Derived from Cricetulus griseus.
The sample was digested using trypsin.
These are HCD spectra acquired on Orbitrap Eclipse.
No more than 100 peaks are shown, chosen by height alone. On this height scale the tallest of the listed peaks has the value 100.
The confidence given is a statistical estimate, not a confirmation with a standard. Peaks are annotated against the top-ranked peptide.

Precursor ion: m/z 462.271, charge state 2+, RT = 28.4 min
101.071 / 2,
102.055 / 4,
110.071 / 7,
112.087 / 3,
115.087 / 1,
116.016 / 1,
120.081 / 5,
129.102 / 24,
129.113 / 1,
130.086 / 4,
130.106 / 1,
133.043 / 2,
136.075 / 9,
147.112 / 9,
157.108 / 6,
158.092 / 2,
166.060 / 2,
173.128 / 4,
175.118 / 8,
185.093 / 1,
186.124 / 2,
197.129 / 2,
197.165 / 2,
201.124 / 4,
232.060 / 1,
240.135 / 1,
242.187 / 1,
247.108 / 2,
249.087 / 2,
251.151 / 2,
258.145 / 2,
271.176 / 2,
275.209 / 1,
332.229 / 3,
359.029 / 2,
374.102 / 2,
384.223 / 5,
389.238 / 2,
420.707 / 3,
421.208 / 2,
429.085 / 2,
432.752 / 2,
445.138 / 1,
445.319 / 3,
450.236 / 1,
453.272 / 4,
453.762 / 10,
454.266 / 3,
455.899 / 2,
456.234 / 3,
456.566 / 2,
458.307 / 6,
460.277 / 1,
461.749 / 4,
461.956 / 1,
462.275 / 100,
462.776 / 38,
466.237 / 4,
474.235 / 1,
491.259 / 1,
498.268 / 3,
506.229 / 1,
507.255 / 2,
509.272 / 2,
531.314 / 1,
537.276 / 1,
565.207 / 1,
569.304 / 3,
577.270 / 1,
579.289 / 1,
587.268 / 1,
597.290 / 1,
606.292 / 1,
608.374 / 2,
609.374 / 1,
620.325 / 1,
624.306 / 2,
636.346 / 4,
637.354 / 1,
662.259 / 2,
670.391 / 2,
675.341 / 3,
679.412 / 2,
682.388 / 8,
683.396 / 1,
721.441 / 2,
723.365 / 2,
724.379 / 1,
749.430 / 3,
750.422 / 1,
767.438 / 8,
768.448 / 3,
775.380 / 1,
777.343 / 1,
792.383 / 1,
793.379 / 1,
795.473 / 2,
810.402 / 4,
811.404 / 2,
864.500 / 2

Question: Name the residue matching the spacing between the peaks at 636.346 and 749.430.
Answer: Delta = 113.084; match: leucine or isoleucine (L/I) (residue mass 113.084).

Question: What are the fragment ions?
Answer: y(1) +R at 175.12, y(4) +AVL at 458.31, y(6) +PD at 670.39, y(7) +P at 767.44, y(7)(2+) at 384.22, b(4) at 466.24, b(5) +A at 537.28, b(6) +V at 636.35, b(7) +L at 749.43, y(1)-18 at 157.11, y(1)-17 at 158.09, y(2)-17 at 271.18, a(1) at 129.11, prec-18(2+) at 453.27, prec-17(2+) at 453.76, prec(2+) at 462.28, imm R-17 at 112.09, prec-17(2+) isotope at 454.27, prec(2+) isotope at 462.78, b(6) isotope at 637.35, y(7) isotope at 768.45

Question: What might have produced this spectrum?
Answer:
* RPPDAVLR: 99%

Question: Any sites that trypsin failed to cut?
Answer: No missed sites.